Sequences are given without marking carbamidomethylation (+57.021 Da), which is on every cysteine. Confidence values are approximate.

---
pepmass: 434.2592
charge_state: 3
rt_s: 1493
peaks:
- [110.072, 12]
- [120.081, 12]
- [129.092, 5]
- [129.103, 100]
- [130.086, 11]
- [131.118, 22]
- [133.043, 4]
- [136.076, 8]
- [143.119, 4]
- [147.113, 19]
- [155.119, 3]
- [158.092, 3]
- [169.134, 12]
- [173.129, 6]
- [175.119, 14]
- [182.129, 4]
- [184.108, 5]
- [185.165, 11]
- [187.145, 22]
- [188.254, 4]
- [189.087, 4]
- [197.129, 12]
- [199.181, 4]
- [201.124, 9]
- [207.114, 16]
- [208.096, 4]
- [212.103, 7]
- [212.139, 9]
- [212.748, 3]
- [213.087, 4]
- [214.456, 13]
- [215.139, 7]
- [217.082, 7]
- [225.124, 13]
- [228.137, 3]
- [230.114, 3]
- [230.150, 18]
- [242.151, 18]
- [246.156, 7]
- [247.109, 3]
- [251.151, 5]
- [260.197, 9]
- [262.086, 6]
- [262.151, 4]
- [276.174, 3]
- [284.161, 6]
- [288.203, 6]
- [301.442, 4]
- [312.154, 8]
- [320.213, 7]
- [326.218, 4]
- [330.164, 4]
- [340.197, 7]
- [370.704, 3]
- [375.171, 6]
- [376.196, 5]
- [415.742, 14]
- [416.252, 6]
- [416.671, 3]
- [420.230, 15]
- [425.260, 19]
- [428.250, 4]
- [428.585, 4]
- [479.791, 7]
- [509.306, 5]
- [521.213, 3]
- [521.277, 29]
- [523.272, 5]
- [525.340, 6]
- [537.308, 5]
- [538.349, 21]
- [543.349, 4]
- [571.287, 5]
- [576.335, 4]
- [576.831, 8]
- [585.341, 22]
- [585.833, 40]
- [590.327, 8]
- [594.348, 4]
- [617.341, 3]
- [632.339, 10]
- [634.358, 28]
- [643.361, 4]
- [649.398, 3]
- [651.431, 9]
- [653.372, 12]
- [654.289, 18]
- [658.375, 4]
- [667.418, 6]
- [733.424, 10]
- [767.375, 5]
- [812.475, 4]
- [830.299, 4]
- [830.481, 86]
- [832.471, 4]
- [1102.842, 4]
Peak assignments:
mz,ion
129.10,y(1)-H2O
130.09,y(1)-NH3
133.04,Imm-C(cam)
147.11,y(1)
225.12,b(2)-NH3
242.15,b(2)
260.20,y(2)
375.17,int. ITC
415.74,y(7)++
420.23,y(3)
428.25,p-H2O+++
428.59,p-NH3+++
479.79,y(8)++
521.28,y(4)
585.34,y(10)-H2O++
585.83,y(10)-NH3++
594.35,y(10)++
617.34,y(5)-NH3
634.36,y(5)
649.40,b(6)-H2O
667.42,b(6)
733.42,y(6)
812.48,y(7)-H2O
830.48,y(7)
Suggested sequence: LQTKPVITCLK
Estimated confidence: 0.99
Other possibilities: none found
Modifications: only the fixed ones | Precursor error: -2.1 ppm | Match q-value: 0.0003 | Residues whose order the peaks leave open: none

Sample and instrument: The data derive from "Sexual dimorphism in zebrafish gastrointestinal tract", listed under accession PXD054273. Material from Danio rerio was analysed. Conditions of this sample: material: gastrointestinal tract. Proteolysis: trypsin. The measurements used Q Exactive HF as the mass spectrometer and HCD for fragmentation.